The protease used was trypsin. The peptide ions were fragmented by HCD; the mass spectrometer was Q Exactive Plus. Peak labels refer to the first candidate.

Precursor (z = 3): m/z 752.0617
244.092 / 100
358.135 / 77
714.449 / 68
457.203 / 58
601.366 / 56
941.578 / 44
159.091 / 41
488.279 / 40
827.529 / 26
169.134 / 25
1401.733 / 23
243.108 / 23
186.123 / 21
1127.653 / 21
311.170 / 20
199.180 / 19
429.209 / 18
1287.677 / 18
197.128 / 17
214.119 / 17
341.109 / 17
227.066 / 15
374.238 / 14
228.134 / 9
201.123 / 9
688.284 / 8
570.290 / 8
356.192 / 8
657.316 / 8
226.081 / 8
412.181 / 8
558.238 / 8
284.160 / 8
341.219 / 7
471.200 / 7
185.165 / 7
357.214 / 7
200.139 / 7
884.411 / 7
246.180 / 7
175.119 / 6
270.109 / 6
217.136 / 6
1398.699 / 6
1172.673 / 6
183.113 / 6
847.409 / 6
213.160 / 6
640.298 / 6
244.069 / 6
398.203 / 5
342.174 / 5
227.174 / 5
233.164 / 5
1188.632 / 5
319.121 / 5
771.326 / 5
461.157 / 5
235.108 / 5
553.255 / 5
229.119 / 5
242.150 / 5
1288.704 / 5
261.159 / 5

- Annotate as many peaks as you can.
  immonium W at 159.091, int(PV-CO) at 169.134, int(LS-H2O) at 183.113, int(VL-CO) at 185.165, int(NV-CO) at 186.123, int(PV) at 197.128, int(LL-CO) at 199.180, int(NL-CO) at 200.139, int(LS) at 201.123, int(VL) at 213.160, int(NV) at 214.119, b2-H2O at 226.081, b2-NH3 at 227.066, int(LL) at 227.174, int(NL) at 228.134, int(QN) at 243.108, b2 at 244.092, y2 at 246.180, int(SPV) at 284.160, int(PVN) at 311.170, b3-NH3 at 341.109, int(NLL) at 341.219, int(QNV) at 342.174, int(LNQ) at 356.192, y3-NH3 at 357.214, b3 at 358.135, y3 at 374.238, int(SPVN) at 398.203, a4 at 429.209, b4 at 457.203, int(NC(cam)W) at 461.157, int(PVNC(cam)) at 471.200, y4 at 488.279, b5-NH3 at 553.255, b5 at 570.290, y5 at 601.366, b6-NH3 at 640.298, b6 at 657.316, y6 at 714.449, int(PVNC(cam)WN) at 771.326, y7 at 827.529, y8 at 941.578, y9 at 1127.653, y10 at 1287.677, y11 at 1401.733

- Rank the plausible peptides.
  DQNVLSPVNC(cam)WNLLLNQVK (secure)

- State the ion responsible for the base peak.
  Peak at m/z 244.092, assigned b2: the first 2 residues (DQ), charge 1+.

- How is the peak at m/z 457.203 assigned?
  m/z 457.203 is labelled b4, which refers to the first 4 residues (DQNV), charge 1+.

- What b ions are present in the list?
  b2, b3, b4, b5 and b6.